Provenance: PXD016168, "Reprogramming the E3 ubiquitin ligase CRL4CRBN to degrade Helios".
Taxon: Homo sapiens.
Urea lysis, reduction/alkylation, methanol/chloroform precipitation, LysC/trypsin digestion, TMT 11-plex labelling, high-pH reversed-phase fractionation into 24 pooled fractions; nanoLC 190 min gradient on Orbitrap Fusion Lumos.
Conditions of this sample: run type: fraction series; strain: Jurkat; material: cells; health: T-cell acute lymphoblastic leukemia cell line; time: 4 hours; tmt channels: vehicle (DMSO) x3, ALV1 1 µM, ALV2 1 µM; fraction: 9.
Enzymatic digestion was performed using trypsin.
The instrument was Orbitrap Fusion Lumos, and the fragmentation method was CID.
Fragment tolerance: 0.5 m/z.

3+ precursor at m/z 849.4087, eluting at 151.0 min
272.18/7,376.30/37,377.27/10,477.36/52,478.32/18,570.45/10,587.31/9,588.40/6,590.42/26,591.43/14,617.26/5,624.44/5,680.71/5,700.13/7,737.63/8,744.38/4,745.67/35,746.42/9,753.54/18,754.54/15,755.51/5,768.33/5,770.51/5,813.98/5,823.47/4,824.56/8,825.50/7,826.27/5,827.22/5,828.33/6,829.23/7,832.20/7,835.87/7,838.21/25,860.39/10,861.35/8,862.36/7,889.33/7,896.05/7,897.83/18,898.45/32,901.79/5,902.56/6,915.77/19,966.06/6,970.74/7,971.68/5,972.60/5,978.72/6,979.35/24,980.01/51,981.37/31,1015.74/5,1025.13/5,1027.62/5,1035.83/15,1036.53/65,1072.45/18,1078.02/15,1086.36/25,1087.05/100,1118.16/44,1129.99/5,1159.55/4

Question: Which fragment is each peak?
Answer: 1036.53 [y16++], 477.36 [y2], 376.30 [y1], 590.42 [y3], 1086.36 [b10 or b19++], 979.35 [b17++], 753.54 [y4], 897.83 [b16++], 478.32 [y2 M+1], 1035.83 [b18++], 377.27 [y1 M+1], 860.39 [b8], 824.56 [y5], 617.26 [b6]

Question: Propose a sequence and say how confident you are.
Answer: NISC(+57.02)AAQDPEDLC(+57.02)TFAYITK(+229.16), probability 99%

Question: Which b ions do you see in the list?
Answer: b6, b8, b16, b17 and b18.

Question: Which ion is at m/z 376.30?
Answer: The annotation at m/z 376.30 is y1, which stands for the last residue (K), charge 1+.

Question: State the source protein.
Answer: Ankyrin repeat and SAM domain-containing protein 1A (ANKS1A, Q92625), residues 1008 to 1027.

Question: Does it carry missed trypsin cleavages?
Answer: No, none.